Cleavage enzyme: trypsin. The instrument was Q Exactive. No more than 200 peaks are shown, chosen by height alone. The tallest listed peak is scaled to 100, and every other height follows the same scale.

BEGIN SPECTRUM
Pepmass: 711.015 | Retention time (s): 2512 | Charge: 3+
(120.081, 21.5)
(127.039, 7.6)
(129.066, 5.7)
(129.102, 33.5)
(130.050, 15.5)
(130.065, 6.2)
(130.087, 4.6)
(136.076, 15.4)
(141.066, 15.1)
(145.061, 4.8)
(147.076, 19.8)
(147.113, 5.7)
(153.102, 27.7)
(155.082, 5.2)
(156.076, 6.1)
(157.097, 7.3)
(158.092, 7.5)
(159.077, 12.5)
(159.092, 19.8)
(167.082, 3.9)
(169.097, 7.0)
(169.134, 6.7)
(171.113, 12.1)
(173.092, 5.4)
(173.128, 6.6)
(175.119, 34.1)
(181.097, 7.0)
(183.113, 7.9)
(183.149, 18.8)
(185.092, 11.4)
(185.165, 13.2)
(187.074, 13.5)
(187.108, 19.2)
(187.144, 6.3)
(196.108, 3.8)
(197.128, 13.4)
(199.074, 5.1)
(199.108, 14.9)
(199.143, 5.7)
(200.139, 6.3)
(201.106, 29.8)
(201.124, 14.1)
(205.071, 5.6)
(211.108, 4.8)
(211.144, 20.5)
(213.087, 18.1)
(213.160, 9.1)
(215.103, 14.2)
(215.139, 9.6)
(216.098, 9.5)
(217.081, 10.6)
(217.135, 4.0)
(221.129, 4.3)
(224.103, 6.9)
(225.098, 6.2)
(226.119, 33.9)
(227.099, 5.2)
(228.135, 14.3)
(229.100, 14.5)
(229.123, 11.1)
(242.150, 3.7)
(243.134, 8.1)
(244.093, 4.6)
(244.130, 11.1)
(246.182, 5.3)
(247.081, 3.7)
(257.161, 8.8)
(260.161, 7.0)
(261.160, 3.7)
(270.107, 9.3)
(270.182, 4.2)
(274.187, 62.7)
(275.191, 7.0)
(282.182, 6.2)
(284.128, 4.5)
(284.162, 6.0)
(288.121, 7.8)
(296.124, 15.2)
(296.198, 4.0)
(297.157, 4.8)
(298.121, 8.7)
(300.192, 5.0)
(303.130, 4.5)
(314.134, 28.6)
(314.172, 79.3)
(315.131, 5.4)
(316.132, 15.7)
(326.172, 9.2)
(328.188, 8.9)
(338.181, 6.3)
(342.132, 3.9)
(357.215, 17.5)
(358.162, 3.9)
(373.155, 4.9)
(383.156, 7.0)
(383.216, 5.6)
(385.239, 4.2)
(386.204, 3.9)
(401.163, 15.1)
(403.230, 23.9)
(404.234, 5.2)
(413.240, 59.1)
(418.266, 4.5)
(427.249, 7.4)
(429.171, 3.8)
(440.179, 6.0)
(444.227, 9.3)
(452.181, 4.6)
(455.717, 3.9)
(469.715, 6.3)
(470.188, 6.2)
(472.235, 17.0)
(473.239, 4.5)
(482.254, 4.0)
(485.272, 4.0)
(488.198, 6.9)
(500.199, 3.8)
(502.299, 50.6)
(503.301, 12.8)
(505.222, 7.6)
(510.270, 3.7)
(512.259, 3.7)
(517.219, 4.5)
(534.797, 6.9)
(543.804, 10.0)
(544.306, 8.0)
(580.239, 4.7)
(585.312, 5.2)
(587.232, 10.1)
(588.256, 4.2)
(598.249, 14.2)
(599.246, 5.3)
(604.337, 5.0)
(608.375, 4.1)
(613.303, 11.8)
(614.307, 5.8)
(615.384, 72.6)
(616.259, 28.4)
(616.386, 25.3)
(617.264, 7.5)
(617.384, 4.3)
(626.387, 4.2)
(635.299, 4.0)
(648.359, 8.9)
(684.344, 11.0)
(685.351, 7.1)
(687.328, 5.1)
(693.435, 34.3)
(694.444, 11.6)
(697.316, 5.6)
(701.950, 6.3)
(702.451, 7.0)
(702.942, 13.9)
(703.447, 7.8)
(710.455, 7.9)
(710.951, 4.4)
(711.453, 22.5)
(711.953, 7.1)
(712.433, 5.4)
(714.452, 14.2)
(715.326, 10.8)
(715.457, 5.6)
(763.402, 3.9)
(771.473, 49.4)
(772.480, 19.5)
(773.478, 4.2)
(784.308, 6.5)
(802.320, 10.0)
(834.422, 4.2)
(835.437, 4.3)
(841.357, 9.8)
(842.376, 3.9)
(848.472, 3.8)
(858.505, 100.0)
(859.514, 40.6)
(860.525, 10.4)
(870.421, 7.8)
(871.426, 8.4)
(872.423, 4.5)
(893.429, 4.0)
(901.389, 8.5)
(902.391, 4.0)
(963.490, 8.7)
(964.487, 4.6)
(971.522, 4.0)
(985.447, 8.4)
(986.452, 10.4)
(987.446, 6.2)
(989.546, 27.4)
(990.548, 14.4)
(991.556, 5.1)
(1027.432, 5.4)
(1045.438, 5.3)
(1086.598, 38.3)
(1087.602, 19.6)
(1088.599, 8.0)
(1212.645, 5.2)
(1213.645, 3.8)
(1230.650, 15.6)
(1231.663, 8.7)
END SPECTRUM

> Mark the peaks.
175.119	y1 +R
274.187	y2 +V
403.230	y3 +E
502.299	y4 +V
615.384	y5 +L
714.452	y6 +V
771.473	y7 +G
858.505	y8 +S
989.546	y9 +M
1086.598	y10 +P
543.804	y10^2+
1230.650	y12 +GS
187.074	b2 +AD
500.199	b5 +PTD
587.232	b6 +S
802.320	b8 +SQ
901.389	b9 +V
1045.438	b11 +GS
158.092	y1-NH3
257.161	y2-NH3
386.204	y3-NH3
485.272	y4-NH3
534.797	y10-H2O^2+
1212.645	y12-H2O
784.308	b8-H2O
1027.432	b11-H2O
159.077	a2
226.119	internal-VGS-H2O
244.130	internal-VGS
270.182	internal-GVL
296.124	internal-DPT-H2O
298.121	internal-SPM-H2O
303.130	internal-SSQ
314.134	internal-DPT
316.132	internal-SPM
328.188	internal-VEV
357.215	internal-SGVL
373.155	internal-GSPM
488.198	internal-PTDSS
616.259	internal-PTDSSQ
275.191	y2 isotope
404.234	y3 isotope
503.301	y4 isotope
544.306	y10^2+ isotope
616.386	y5 isotope
617.264	internal-PTDSSQ isotope
715.457	y6 isotope
772.480	y7 isotope
773.478	y7 2nd isotope
859.514	y8 isotope
860.525	y8 2nd isotope
902.391	b9 isotope
990.548	y9 isotope
991.556	y9 2nd isotope
1087.602	y10 isotope
1088.599	y10 2nd isotope
1213.645	y12-H2O isotope
1231.663	y12 isotope

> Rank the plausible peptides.
ADPTDSSQVGSPMSGVLVEVR
Certainty: 99%

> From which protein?
Pyruvate carboxylase (AA0117_g6085, A0A177DP67, Alternaria alternata), residues 1121 to 1141.

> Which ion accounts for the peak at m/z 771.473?
Peak m/z 771.473 -> y7: the last 7 residues (GVLVEVR), charge 1+.

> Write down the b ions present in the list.
b2, b5, b6, b8, b9 and b11.